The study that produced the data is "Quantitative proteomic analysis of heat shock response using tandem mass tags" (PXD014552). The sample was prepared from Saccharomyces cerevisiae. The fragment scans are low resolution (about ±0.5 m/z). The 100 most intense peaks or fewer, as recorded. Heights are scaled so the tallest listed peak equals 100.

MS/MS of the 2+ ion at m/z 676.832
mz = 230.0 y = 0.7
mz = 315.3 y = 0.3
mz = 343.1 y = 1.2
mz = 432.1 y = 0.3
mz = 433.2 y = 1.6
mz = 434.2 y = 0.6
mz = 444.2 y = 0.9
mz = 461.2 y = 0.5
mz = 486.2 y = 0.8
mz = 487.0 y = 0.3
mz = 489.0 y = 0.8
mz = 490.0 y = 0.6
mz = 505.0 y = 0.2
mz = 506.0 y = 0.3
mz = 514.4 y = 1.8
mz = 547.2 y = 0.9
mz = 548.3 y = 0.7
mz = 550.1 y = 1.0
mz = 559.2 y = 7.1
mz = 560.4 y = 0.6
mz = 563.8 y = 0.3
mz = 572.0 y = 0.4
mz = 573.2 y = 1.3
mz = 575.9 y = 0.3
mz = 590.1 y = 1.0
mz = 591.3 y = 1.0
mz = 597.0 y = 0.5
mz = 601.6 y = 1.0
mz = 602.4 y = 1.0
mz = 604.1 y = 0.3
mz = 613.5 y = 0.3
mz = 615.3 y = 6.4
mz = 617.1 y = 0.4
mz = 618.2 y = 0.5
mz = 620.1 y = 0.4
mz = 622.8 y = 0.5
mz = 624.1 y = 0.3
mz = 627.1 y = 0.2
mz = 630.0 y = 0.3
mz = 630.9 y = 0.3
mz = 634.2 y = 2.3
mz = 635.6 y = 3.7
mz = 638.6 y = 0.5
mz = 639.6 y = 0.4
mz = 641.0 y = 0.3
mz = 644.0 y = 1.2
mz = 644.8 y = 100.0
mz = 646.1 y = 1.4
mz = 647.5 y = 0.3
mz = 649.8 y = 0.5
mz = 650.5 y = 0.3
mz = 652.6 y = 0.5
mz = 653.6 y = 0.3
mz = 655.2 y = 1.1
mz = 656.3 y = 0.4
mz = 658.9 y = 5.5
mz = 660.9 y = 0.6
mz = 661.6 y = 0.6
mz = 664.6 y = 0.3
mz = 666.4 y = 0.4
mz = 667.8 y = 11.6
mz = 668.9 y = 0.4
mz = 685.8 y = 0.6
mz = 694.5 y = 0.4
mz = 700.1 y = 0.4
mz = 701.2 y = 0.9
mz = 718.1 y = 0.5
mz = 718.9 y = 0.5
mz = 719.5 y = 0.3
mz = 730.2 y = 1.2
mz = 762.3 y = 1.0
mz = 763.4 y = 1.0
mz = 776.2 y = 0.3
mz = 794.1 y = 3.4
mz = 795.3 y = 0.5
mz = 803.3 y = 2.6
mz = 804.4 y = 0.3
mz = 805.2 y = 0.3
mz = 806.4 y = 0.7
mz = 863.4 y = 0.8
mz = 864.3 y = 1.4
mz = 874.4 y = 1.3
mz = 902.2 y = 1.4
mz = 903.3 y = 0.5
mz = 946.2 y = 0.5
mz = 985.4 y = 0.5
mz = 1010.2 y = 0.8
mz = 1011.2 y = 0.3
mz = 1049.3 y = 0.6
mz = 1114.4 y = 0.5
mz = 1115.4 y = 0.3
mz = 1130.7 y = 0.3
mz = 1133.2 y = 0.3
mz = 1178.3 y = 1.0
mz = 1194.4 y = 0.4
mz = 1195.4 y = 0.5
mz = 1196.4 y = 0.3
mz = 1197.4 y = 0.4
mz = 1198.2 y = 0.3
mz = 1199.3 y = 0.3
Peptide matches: no confident match